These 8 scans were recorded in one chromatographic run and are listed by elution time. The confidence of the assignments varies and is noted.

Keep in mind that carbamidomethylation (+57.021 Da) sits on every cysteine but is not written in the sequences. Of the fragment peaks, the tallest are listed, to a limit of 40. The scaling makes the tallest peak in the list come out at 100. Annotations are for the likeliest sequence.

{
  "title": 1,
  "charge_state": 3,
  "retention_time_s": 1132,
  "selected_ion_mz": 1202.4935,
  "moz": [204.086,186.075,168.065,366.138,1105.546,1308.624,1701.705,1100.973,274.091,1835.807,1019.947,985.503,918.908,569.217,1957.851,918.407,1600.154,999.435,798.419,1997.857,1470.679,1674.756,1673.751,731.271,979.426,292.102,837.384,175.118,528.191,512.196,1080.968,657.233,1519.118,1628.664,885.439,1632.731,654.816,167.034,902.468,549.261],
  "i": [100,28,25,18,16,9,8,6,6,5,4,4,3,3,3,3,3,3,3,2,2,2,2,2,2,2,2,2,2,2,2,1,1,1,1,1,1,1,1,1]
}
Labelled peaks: none made
Best candidate: unknown
Observed mass: 3604.459 Da

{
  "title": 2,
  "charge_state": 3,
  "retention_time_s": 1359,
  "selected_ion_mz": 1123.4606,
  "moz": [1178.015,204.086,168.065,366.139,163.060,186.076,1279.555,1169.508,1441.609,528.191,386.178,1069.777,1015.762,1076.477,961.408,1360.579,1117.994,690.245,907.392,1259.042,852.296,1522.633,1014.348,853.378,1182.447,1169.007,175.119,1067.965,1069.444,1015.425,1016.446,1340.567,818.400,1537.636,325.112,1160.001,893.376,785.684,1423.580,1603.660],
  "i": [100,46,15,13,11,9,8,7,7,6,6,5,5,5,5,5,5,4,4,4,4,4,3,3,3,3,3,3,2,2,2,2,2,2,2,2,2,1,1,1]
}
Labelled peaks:
ion	m/z
ox HexNAc-2H2O	168.065
y1	175.119
ox HexNAc-H2O	186.076
ox HexNAc	204.086
ox HexHexNAc	366.139
b3	386.178
ox Hex2HexNAc	528.191
Y1^3	785.684
b8	893.376
Y3^3	907.392
Y4^3	961.408
Y5^3	1015.425
Y5^3 M+1	1015.762
Y0^2	1076.477
Y1^2	1178.015
b10	1182.447
Y2^2	1279.555
Y3^2	1360.579
b12	1423.580
Y4^2	1441.609
Y5^2	1522.633
b13	1537.636
Best candidate: RNDAGSYECEIQNPASAN[Glycan:HexNAc2Hex5]R - highly likely, 90%
Error: -0.8 ppm | Matched intensity: 79% | Observed mass: 3367.360 Da | Residues whose order the peaks leave open: R1-D3, A4-E8, C9-E10, I11-Q12, P14-N18

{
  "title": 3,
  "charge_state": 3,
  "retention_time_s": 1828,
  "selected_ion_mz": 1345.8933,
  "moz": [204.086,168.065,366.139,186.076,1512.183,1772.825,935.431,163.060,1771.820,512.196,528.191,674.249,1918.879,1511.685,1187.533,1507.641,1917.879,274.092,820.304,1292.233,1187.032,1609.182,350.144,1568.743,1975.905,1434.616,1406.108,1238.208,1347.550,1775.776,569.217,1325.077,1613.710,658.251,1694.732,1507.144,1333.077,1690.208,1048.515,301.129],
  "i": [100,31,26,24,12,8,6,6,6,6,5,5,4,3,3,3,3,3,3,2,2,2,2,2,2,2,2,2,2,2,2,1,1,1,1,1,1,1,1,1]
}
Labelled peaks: none made
Best candidate: no confident match
Observed mass: 4034.658 Da

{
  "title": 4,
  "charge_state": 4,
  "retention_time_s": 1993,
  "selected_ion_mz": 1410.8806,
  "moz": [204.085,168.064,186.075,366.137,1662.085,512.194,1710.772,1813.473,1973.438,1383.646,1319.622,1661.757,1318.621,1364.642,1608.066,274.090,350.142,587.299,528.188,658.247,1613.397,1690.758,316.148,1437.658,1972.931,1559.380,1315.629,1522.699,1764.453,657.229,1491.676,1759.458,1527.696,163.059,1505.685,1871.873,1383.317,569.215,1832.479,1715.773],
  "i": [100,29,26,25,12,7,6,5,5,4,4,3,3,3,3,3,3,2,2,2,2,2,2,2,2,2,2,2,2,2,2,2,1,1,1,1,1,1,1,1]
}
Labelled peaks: none made
Best candidate: no peptide assigned
Observed mass: 5639.493 Da

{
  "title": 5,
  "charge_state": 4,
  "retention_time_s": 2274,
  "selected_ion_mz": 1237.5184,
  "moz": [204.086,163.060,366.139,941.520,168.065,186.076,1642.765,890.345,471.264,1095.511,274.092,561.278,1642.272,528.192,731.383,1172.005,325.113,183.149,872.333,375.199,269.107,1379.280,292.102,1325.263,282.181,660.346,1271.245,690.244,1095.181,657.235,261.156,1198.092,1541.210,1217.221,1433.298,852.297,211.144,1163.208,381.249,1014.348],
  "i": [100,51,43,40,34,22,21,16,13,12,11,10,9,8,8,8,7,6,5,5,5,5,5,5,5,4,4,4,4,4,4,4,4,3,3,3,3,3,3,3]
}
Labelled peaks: none made
Best candidate: unassigned
Observed mass: 4946.044 Da

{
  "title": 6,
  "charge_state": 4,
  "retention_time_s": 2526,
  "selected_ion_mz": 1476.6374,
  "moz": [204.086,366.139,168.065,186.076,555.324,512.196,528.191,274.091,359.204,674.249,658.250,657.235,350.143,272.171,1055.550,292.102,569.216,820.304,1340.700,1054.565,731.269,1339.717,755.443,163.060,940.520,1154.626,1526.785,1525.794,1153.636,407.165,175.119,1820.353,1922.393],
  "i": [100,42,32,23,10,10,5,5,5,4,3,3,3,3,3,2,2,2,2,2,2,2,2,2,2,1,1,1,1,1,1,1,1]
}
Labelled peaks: none made
Best candidate: unassigned
Observed mass: 5902.520 Da

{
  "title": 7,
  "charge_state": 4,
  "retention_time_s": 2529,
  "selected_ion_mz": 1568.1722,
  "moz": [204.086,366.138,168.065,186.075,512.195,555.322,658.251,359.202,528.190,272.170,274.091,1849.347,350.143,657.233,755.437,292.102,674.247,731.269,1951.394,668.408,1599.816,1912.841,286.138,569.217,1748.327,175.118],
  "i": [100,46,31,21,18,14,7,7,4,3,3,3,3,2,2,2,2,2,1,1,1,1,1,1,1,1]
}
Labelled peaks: none made
Best candidate: unknown
Observed mass: 6268.660 Da

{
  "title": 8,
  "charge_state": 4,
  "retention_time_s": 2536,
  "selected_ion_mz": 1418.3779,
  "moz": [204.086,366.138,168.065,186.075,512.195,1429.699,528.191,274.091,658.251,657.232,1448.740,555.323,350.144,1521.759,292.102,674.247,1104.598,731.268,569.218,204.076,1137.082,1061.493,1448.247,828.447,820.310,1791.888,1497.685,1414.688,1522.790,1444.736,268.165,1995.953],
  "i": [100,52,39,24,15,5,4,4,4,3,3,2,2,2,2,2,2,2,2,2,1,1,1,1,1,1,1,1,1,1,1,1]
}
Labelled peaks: none made
Best candidate: unknown
Observed mass: 5669.482 Da

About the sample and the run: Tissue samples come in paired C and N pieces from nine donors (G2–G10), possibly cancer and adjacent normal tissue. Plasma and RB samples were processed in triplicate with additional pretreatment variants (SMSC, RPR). Digested with trypsin. Fragmentation method: HCD.